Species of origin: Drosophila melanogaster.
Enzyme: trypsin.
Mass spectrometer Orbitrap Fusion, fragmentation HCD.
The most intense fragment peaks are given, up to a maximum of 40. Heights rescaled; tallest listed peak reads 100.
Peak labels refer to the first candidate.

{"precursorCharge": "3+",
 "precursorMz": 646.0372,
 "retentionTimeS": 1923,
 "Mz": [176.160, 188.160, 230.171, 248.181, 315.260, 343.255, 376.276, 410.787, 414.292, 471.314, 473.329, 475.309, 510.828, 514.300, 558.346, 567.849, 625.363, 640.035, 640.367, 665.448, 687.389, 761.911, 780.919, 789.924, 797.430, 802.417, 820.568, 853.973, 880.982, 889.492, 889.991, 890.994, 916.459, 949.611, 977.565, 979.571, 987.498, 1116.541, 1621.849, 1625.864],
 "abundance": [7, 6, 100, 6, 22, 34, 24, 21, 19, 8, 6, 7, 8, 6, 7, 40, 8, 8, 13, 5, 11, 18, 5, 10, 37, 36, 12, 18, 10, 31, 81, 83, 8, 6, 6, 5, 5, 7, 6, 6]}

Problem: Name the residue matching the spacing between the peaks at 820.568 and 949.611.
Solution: The separation is 129.043, consistent with glutamate (E) at residue mass 129.043.

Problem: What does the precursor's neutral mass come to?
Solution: 1935.090 Da, i.e. (m/z − 1.00728) × 3.

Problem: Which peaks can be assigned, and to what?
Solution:
intact tag	230.171
y6(2+)	567.849
y11(2+)	797.430
b6	802.417
b1	343.255
y1	376.276
a1	315.260
y3(2+)	410.787
b2	414.292
y10(2+)	761.911
prec-NH3(3+)	640.367
y3	820.568
b5	687.389
y5(2+)	510.828
prec-H2O(3+)	640.035
y7(2+)	625.363
b7	916.459
b3	471.314
y4(2+)	475.309
b9	1116.541
b4	558.346
y4	949.611
b8	987.498
b11(2+)	780.919

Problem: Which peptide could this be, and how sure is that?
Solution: [+229.1629]-LAGSEDNAESK[+229.1629]K[+229.1629]
Estimated confidence: 0.99

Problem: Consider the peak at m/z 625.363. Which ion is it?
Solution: mz=625.363; ion=y7(2+); description=the last 7 residues (DNAESKK), charge 2+

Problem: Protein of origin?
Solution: ribose-phosphate diphosphokinase (Prps, Q9VT33), residues 150 to 161.